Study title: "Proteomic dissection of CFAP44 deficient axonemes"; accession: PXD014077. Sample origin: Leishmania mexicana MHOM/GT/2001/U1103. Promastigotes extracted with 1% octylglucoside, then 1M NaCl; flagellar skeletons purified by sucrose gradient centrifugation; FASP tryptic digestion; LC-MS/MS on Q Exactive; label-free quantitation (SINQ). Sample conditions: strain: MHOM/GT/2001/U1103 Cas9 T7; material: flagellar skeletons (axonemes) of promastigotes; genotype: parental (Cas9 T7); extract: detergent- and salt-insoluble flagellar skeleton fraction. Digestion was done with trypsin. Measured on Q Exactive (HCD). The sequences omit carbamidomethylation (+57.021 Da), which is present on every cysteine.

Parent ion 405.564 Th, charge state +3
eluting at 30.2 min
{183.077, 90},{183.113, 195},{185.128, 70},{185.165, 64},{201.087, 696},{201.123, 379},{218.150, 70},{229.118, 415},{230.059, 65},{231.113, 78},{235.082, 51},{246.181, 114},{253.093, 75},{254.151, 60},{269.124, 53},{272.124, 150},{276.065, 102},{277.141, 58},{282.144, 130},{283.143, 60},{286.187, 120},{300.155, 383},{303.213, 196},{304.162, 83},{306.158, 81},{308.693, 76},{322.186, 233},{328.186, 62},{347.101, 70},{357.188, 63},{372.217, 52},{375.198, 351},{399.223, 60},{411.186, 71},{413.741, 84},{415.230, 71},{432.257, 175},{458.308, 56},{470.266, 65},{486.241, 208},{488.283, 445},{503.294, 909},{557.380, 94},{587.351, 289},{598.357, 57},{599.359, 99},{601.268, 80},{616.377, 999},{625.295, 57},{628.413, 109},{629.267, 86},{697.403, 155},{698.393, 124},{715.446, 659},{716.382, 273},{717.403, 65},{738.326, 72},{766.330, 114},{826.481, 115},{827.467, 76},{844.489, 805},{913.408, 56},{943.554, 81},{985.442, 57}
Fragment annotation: 303.213 -> y2 +RK; 432.257 -> y3 +E; 503.294 -> y4 +A; 616.377 -> y5 +L; 308.693 -> y5^2; 715.446 -> y6 +V; 844.489 -> y7 +E; 943.554 -> y8 +V; 201.087 -> b2 +AE; 272.124 -> b3 +A; 286.187 -> y2-NH3; 415.230 -> y3-NH3; 826.481 -> y7-H2O; 827.467 -> y7-NH3; 413.741 -> y7-H2O^2; 183.077 -> b2-H2O; 185.128 -> int. LA; 201.123 -> int. VE-CO; 229.118 -> int. VE; 282.144 -> int. EAV-H2O; 300.155 -> int. EAV; 328.186 -> int. VEV; 357.188 -> int. AER; 399.223 -> int. AVEV
First choice: AEAVEVLAERK (high, 99%)
PTMs: none
Molecular formula: C52H91N15O18
Monoisotopic mass: 1213.6667 Da
Explained intensity: 60%
Backbone bonds with an ion: 8 of 10
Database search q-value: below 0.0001
Organism: Leishmania mexicana